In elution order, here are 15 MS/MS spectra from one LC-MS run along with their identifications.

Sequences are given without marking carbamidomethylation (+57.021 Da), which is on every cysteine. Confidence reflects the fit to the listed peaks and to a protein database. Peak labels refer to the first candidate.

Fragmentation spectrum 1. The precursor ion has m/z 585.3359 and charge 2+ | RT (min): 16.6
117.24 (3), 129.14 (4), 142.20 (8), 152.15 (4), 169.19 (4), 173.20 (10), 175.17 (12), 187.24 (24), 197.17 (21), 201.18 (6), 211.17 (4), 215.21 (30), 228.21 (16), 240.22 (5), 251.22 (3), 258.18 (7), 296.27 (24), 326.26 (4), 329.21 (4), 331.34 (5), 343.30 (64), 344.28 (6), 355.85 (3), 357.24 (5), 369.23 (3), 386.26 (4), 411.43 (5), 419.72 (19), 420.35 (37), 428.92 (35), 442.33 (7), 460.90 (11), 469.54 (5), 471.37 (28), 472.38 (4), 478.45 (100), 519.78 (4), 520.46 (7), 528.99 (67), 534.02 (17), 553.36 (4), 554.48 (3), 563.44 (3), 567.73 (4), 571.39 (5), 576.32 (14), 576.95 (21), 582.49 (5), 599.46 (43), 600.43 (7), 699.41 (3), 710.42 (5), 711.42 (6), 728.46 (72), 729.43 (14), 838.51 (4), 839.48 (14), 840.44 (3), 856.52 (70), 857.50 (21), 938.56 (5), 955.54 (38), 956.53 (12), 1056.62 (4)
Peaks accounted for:
478.45 y8(2+)
728.46 y6
856.52 y7
528.99 y9(2+)
343.30 y3
599.46 y5
955.54 y8
428.92 y7(2+)
215.21 b2
471.37 y4
187.24 a2
296.27 b3-18
197.17 b2-18
857.50 y7 13C
228.21 y2-18
839.48 y7-17
729.43 y6 13C
576.32 p-18(2+)
175.17 y1
956.53 y8 13C
600.43 y5 13C
442.33 b4
711.42 y6-17
582.49 y5-17
571.39 b5
938.56 y8-17
710.42 y6-18
472.38 y4 13C
553.36 b5-18
1056.62 y9
838.51 y7-18
326.26 y3-17
840.44 y7-17 13C
699.41 b6
Ranking:
1) LTVQEQKPAR - very high
Chemical formula: C50H88N16O16 | Precursor error: +0.7 ppm | Bond coverage: 8 of 9

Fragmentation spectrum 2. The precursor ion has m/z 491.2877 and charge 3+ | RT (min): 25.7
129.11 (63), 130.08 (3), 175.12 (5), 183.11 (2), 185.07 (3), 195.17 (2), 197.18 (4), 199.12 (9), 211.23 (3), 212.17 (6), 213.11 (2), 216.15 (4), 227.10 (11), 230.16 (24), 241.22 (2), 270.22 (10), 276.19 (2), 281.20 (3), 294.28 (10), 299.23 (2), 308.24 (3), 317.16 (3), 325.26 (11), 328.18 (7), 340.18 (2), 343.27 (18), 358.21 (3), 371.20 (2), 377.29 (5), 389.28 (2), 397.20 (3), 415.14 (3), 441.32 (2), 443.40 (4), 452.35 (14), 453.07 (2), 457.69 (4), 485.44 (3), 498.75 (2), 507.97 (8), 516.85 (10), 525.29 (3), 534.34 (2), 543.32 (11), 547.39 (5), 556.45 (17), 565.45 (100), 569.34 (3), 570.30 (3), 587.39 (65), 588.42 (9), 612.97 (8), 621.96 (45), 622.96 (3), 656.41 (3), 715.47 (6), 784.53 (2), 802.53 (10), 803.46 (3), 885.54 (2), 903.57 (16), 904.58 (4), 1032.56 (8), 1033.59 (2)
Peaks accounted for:
565.45 y10(2+)
587.39 y5
621.96 y11(2+)
230.16 b2
343.27 b3
556.45 y10-18(2+)
903.57 y8
452.35 y8(2+)
325.26 b3-18
516.85 y9(2+)
802.53 y7
294.28 y5(2+)
588.42 y5 13C
612.97 y11-18(2+)
1032.56 y9
715.47 y6
212.17 b2-18
175.12 y1
904.58 y8 13C
358.21 y6(2+)
803.46 y7 13C
195.17 y3(2+)
389.28 y3
885.54 b8
1033.59 y9 13C
276.19 y2
Ranking:
1) TKLPETSKPTLTR - very high
Chemical formula: C64H114N18O21 | Precursor error: +0.5 ppm | Bond coverage: 10 of 12 | Protein match: Probable cytosol aminopeptidase (pepA, A0ABU5LL30) | Protein positions: 134-146

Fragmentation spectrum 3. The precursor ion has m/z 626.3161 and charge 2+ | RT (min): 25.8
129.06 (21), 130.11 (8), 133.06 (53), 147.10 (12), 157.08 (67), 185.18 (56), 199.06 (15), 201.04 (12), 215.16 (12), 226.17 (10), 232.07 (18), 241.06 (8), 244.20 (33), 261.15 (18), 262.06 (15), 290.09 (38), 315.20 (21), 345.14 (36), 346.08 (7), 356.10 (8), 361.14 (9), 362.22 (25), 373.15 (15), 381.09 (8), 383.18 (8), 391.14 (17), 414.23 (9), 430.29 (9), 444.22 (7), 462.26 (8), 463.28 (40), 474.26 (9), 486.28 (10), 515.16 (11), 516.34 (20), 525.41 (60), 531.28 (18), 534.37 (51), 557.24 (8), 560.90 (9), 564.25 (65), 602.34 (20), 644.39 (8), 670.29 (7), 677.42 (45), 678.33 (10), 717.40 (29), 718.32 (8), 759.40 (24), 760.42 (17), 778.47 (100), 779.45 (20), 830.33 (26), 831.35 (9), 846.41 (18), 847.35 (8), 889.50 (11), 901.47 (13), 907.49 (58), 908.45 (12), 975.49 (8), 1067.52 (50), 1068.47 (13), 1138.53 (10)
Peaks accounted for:
778.47 y7
157.08 a2
564.25 y5
907.49 y8
185.18 b2
534.37 y9(2+)
1067.52 y9
677.42 y6
463.28 y4
345.14 b3
362.22 y3
129.06 y1-18
779.45 y7 13C
261.15 y2
1068.47 y9 13C
147.10 y1
908.45 y8 13C
889.50 y8-18
678.33 y6 13C
1138.53 y10
474.26 b4
557.24 b5-18
670.29 b6-18
Ranking:
1) IACETLTTTNK - very high
Chemical formula: C51H90N14O20S | Precursor error: -0.0 ppm | Bond coverage: 10 of 10 | Protein match: S-adenosylmethionine synthase (metK, A0ABU5LQD6) | Protein positions: 41-51

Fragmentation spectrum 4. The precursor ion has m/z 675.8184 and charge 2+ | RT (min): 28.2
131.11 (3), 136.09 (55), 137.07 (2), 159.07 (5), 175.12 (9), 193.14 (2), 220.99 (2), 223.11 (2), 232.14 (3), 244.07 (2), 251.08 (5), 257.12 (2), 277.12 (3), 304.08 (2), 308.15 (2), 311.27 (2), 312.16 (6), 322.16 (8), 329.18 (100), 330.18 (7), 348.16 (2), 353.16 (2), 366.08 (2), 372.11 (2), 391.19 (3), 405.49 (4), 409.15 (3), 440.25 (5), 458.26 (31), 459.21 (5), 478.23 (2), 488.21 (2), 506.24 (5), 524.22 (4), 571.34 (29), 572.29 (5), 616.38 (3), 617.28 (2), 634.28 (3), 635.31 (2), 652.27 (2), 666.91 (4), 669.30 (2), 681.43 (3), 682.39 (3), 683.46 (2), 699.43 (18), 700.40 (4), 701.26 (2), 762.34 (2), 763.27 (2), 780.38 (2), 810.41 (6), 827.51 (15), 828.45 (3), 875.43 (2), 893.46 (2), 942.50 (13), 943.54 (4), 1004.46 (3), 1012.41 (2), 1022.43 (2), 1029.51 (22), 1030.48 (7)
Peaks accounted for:
329.18 y3
136.09 imm Y
458.26 y4
571.34 y5
1029.51 y9
699.43 y6
827.51 y7
942.50 y8
175.12 y1
322.16 b3
1030.48 y9 13C
312.16 y3-17
810.41 y7-17
459.21 y4 13C
440.25 y4-18
572.29 y5 13C
506.24 b5-18
159.07 b2
666.91 p-18(2+)
524.22 b5
943.54 y8 13C
700.40 y6 13C
682.39 y6-17
634.28 b6-18
681.43 y6-18
131.11 a2
1004.46 b9-18
391.19 b4-18
232.14 y2
828.45 y7 13C
409.15 b4
875.43 b8-18
652.27 b6
762.34 b7-18
893.46 b8
1022.43 b9
1012.41 y9-17
780.38 b7
683.46 y6-17 13C
Ranking:
1) TGYSDQQLEPGR - very high
Chemical formula: C56H87N17O22 | Precursor error: +0.8 ppm | Bond coverage: 10 of 11

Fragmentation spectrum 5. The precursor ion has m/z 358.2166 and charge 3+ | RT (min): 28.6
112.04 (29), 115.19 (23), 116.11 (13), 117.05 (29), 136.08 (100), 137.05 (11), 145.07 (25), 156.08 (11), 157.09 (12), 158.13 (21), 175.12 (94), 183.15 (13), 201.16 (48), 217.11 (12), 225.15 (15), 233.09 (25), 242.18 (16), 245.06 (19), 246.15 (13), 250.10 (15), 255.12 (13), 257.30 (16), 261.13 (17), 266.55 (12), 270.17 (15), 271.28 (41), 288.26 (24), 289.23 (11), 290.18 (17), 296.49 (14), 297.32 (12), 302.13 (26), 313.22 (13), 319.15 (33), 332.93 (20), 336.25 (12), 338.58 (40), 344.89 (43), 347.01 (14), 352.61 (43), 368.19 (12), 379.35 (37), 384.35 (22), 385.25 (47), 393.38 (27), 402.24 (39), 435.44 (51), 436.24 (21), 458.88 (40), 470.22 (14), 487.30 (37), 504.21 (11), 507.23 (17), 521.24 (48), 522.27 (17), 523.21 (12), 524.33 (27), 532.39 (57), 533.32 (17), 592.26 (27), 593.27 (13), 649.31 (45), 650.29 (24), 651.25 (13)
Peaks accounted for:
175.12 y1
532.39 y4
435.44 y3
385.25 b3
352.61 p-18(3+)
344.89 y5(2+)
271.28 b4(2+)
458.88 y7(2+)
402.24 y6(2+)
393.38 b6(2+) or y6-18(2+)
288.26 y2
533.32 y4 13C
242.18 a2
270.17 b2 or y2-18
Ranking:
1) RLDRPFIR - very high
Chemical formula: C48H81N17O11 | Precursor error: -2.0 ppm | Bond coverage: 7 of 7

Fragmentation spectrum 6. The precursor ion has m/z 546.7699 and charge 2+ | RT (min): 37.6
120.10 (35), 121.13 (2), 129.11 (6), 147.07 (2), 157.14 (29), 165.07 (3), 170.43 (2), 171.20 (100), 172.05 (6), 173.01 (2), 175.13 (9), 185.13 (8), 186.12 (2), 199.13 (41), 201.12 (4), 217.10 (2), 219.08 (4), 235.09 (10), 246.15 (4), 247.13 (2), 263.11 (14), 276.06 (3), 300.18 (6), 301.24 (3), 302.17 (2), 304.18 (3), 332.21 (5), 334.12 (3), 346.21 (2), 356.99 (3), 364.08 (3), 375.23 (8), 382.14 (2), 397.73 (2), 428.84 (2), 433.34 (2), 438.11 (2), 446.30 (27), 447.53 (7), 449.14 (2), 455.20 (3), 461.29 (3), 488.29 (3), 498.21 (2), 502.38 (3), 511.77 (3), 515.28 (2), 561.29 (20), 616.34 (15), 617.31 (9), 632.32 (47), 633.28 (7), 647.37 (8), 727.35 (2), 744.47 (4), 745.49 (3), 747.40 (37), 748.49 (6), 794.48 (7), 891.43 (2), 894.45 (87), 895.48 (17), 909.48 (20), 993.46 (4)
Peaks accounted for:
171.20 a2
894.45 y8
632.32 y6
199.13 b2
747.40 y7
120.10 imm F
157.14 y1-18
446.30 y4
561.29 y5
895.48 y8 13C
175.13 y1
647.37 b6
375.23 y3
633.28 y6 13C
748.49 y7 13C
993.46 y9
461.29 b4
304.18 y2
346.21 b3
Ranking:
1) VVFDADAAER - very high
Chemical formula: C47H73N13O17 | Precursor error: +0.5 ppm | Bond coverage: 9 of 9

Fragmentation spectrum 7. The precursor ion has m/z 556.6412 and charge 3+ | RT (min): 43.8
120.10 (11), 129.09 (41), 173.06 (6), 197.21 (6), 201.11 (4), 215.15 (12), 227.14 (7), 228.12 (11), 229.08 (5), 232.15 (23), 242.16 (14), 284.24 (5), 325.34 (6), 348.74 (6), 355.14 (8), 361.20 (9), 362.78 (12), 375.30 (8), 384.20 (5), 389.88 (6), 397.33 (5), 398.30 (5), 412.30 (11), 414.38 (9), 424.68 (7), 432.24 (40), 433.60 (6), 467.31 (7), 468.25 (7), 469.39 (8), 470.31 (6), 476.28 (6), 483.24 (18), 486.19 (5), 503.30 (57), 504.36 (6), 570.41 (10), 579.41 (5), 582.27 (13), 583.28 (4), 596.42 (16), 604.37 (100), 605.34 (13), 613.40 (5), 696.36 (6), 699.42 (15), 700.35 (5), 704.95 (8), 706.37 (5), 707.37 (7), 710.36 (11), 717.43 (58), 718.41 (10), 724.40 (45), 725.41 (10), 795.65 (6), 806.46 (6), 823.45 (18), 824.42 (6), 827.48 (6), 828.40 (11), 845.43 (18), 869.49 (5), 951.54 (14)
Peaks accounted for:
604.37 y6
717.43 y7
503.30 y5
724.40 b7
432.24 y4
232.15 y2
823.45 b8
845.43 y8
596.42 b6
699.42 y7-18
951.54 b9
242.16 b2
605.34 y6 13C
215.15 y2-17
362.78 b7(2+)
828.40 y8-17
710.36 b14-17(2+) or b14-18(2+)
412.30 b8(2+)
718.41 y7 13C
725.41 b7 13C
361.20 y3
414.38 y8-18(2+)
704.95 y14-18(2+)
707.37 b7-17
468.25 b4
467.31 b9-18(2+)
504.36 y5 13C
824.42 b8 13C
476.28 b9(2+)
806.46 b8-17
827.48 y8-18
579.41 b6-17
706.37 b7-18
Ranking:
1) KLPEGAQVQLTAAEGR - very high
Chemical formula: C71H122N22O24 | Precursor error: +0.9 ppm | Bond coverage: 11 of 15

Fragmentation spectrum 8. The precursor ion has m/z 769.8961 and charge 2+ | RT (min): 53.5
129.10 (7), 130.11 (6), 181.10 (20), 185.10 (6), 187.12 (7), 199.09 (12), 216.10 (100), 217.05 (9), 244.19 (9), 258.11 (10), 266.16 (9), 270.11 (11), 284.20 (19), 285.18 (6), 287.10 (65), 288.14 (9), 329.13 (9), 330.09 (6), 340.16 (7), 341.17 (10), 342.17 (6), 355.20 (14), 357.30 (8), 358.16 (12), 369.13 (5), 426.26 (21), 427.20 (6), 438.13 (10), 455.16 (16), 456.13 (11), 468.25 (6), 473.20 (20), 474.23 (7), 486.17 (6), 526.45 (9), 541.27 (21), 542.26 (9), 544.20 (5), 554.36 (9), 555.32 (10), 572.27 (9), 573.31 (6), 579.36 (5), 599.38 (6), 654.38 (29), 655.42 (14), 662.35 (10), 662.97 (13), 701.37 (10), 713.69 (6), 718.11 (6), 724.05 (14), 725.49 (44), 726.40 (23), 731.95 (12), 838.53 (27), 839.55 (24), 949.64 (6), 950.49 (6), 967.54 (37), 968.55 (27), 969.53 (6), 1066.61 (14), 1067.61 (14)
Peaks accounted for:
216.10 b2
287.10 b3
725.49 y7
967.54 y9
654.38 y6
838.53 y8
968.55 y9 13C
426.26 y4
541.27 y5
473.20 b5
284.20 y2
455.16 b5-18
355.20 y3
1066.61 y10
655.42 y6 13C
358.16 b4
199.09 b2-17
270.11 b3-17
341.17 b4-17
701.37 b7
662.35 y13(2+)
555.32 b6-17
554.36 b6-18
266.16 y2-18
542.26 y5 13C
572.27 b6
340.16 b4-18
474.23 b5 13C
129.10 y1-18
427.20 y4 13C
950.49 y9-17
949.64 y9-18
544.20 a6
Ranking:
1) SQAADVELALDAAHK - very high
Chemical formula: C65H107N19O24 | Precursor error: +2.6 ppm | Bond coverage: 12 of 14

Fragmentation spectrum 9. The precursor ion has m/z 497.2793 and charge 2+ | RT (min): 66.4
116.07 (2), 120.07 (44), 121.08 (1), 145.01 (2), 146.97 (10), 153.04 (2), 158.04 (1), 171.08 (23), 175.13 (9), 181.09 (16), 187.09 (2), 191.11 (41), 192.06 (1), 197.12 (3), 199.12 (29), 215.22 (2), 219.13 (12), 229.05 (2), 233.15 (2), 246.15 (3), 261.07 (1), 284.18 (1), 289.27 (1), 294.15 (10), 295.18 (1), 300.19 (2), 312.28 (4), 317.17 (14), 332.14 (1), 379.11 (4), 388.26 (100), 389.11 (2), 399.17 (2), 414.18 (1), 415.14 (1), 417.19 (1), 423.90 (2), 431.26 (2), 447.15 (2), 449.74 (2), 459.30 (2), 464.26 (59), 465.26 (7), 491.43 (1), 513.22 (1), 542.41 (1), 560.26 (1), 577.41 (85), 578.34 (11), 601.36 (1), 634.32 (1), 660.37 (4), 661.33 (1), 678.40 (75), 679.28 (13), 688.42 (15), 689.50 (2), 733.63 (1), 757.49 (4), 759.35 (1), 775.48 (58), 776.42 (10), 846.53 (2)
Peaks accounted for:
388.26 y7(2+)
577.41 y5
678.40 y6
464.26 y4
775.48 y7
191.11 a2
317.17 y3
679.28 y6 13C
219.13 b2
578.34 y5 13C
776.42 y7 13C
175.13 y1
465.26 y4 13C
757.49 y7-18
246.15 y2
300.19 y3-17
846.53 y8
447.15 y4-17
229.05 y2-17
Ranking:
1) FAPTIFAAR - very high
Chemical formula: C48H72N12O11 | Precursor error: -0.3 ppm | Bond coverage: 8 of 8

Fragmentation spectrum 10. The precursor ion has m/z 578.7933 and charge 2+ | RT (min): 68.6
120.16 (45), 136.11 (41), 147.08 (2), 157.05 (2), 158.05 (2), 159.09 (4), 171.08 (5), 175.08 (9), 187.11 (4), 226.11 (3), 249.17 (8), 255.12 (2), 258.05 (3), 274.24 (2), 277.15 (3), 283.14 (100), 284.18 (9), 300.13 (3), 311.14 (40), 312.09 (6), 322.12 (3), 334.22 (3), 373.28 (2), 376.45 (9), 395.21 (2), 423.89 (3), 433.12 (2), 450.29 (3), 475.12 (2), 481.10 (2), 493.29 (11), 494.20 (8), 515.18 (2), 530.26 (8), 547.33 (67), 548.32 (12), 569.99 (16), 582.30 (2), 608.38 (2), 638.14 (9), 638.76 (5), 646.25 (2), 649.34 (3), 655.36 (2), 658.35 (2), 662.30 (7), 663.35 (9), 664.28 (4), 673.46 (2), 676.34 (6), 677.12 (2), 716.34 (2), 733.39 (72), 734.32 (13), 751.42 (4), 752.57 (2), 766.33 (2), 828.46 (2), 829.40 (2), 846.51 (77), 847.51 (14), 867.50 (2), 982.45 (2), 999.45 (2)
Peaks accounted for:
283.14 a2
846.51 y7
733.39 y6
547.33 y4
136.11 imm Y
311.14 b2
569.99 p-18(2+)
847.51 y7 13C
734.32 y6 13C
548.32 y4 13C
175.08 y1
530.26 y4-17
676.34 y5
322.12 y2
423.89 y7(2+)
450.29 y3
829.40 y7-17
157.05 y1-18
658.35 y5-18
716.34 y6-17
982.45 b8
828.46 y7-18
Ranking:
1) FYLGEPQFR - very high
Chemical formula: C56H77N13O14 | Precursor error: +0.7 ppm | Bond coverage: 7 of 8

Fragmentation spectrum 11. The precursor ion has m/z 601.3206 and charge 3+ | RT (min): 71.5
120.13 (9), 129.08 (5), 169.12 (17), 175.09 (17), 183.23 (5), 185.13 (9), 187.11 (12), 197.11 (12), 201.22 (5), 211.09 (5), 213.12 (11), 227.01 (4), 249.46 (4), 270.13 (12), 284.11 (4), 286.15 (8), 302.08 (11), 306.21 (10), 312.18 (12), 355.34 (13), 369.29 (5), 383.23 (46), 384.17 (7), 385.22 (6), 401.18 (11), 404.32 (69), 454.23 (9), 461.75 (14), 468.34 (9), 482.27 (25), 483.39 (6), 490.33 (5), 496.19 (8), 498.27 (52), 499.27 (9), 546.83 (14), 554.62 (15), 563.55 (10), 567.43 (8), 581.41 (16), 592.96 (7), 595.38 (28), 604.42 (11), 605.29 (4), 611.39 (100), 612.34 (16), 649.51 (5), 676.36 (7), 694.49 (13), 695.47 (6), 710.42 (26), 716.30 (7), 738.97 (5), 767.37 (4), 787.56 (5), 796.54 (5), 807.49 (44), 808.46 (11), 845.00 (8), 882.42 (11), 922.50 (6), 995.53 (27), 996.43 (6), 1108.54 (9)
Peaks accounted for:
611.39 y5
404.32 y7(2+)
498.27 y4
383.23 y3 or b4
807.49 y7
595.38 b6
995.53 b10
175.09 y1
612.34 y5 13C
554.62 y10(2+)
461.75 y8(2+)
546.83 b11(2+)
694.49 b7
312.18 y2
808.46 y7 13C
604.42 y11(2+)
306.21 y5(2+)
499.27 y4 13C
1108.54 y10
496.19 b5
845.00 y16(2+)
676.36 b7-18
996.43 b10 13C
922.50 y8
695.47 b7 13C
787.56 y15-18(2+)
796.54 y15(2+)
183.23 a2
738.97 y14(2+)
211.09 b2
Ranking:
1) IPDGLVVGEDPVLDAHR - very high
Chemical formula: C79H128N22O26 | Precursor error: +1.6 ppm | Bond coverage: 13 of 16 | Protein match: Glucose-1-phosphate adenylyltransferase (glgC, A0A7Y7UR24) | Protein positions: 383-399

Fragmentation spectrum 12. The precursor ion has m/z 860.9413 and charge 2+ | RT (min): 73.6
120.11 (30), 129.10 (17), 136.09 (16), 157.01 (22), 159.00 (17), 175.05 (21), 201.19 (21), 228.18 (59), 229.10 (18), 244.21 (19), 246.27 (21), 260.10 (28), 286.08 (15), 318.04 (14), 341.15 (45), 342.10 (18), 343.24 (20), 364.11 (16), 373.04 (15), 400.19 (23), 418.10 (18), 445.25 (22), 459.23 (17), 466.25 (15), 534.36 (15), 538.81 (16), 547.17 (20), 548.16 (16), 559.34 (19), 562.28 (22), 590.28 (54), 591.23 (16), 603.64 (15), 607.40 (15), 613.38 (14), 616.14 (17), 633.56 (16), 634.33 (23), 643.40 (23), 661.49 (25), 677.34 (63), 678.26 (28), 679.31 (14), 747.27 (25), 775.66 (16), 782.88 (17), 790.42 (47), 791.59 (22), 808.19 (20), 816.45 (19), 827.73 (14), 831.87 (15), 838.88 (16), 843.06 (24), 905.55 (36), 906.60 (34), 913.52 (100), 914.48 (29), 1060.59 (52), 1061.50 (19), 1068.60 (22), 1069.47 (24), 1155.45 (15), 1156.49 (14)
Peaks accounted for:
913.52 y9
1060.59 y10
905.55 b10
120.11 imm F
914.48 y9 13C
661.49 b8 or y13(2+)
400.19 b5
643.40 b8-18
445.25 y4
175.05 y1
343.24 b4
816.45 y8
1061.50 y10 13C
559.34 y5
Ranking:
1) AAVTGGGFFPSGLNGNVR - high
Chemical formula: C76H117N23O23 | Precursor error: -0.7 ppm | Bond coverage: 8 of 17 | Protein match: Ferritin-like domain-containing protein (HKX05_14145, A0A7Y7URZ3) | Protein positions: 339-356

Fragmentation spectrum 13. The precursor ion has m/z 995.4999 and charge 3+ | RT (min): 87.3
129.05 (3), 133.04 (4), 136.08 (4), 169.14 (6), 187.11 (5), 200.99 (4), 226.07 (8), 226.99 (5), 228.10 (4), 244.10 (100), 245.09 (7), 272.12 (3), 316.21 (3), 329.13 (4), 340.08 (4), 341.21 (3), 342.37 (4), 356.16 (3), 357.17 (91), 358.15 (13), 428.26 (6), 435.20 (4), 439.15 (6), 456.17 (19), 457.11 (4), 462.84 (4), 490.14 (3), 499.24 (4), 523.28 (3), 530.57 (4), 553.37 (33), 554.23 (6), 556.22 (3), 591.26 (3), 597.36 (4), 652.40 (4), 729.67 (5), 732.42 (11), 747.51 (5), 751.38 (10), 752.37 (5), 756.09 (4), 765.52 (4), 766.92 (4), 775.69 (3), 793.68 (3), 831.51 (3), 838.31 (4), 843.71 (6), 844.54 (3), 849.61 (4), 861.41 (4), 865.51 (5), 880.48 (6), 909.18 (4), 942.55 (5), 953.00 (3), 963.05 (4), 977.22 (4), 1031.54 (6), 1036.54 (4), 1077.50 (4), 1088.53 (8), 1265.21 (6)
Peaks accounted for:
244.10 b2
357.17 b3
553.37 y5 or b5
456.17 y4 or b4
358.15 b3 13C
751.38 b7
226.07 b2-18
428.26 a4
880.48 y8
752.37 b7 13C
747.51 y7-18
766.92 b14(2+)
329.13 a3
652.40 y6
765.52 y7
1036.54 y10
129.05 y1-18
831.51 b15(2+)
Ranking:
1) DQIVPPTLNLDNPDEGTEGVDLVPHTAK - high
Chemical formula: C129H206N34O47 | Precursor error: +0.1 ppm | Bond coverage: 9 of 27

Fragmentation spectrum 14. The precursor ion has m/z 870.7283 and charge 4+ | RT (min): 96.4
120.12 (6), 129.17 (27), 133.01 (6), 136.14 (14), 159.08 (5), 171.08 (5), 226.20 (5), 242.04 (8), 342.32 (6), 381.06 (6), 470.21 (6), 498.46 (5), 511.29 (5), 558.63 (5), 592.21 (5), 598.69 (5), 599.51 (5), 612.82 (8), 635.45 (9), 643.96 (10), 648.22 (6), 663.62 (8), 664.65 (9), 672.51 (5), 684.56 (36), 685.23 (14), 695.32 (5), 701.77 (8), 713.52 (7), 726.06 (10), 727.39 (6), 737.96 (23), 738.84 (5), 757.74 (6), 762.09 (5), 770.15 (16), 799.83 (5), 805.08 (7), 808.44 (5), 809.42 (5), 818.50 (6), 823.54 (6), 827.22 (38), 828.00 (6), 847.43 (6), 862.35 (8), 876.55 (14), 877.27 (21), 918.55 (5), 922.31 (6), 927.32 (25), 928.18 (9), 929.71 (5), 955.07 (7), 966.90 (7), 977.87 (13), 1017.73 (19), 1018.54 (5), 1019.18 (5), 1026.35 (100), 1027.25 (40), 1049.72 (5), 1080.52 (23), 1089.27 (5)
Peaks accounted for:
1026.35 y19(2+)
827.22 y15(2+)
684.56 y19(3+)
927.32 y17(2+)
1080.52 y31(3+)
737.96 y20(3+)
770.15 y14(2+)
876.55 y16(2+)
136.14 imm Y
977.87 y18(2+)
635.45 b13(2+)
242.04 b2
120.12 imm F
1049.72 b11
Ranking:
1) LKPPFPAGAGLYGCPTTVNNVESIAVAPTILRR - high
Chemical formula: C157H255N43O44S | Precursor error: +2.4 ppm | Bond coverage: 9 of 32

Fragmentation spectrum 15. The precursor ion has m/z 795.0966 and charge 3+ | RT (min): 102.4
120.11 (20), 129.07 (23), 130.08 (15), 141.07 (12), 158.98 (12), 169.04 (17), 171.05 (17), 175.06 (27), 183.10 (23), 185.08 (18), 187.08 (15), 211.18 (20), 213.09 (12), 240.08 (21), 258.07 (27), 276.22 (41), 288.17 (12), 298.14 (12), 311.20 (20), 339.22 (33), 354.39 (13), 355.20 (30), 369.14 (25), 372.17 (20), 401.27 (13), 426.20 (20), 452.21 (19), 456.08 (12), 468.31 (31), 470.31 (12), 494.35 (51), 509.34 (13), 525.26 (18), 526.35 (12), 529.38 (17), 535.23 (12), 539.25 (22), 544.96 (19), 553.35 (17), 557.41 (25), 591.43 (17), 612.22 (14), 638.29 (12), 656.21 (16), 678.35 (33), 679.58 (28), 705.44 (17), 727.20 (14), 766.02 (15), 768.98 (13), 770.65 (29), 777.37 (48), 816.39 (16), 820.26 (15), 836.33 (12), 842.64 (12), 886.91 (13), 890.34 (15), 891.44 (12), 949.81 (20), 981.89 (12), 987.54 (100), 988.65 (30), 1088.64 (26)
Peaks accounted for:
987.54 y9
494.35 y9(2+)
777.37 y7
276.22 y2
678.35 y6
468.31 b5-18
988.65 y9 13C
770.65 y15(2+)
175.06 y1
1088.64 y10
557.41 b6
949.81 y19(2+)
544.96 y10(2+)
529.38 a6
591.43 y5
187.08 b2
535.23 b12(2+)
Ranking:
1) ADISVAVSTPAGLITPIVSEADTR - very high
Chemical formula: C103H175N27O37 | Precursor error: +1.6 ppm | Bond coverage: 12 of 23

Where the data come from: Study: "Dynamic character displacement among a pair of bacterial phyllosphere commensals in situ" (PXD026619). Species in the dataset: Rhizobium sp. Leaf68 and Sphingomonas sp. Leaf257. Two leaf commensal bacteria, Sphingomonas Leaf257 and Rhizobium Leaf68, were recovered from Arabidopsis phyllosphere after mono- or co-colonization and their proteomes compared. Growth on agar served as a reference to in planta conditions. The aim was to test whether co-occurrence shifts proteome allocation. Protease: trypsin. The peptide ions were fragmented by HCD; the mass spectrometer was Orbitrap Fusion. Fragment masses are of low resolution, good to about 0.5 m/z.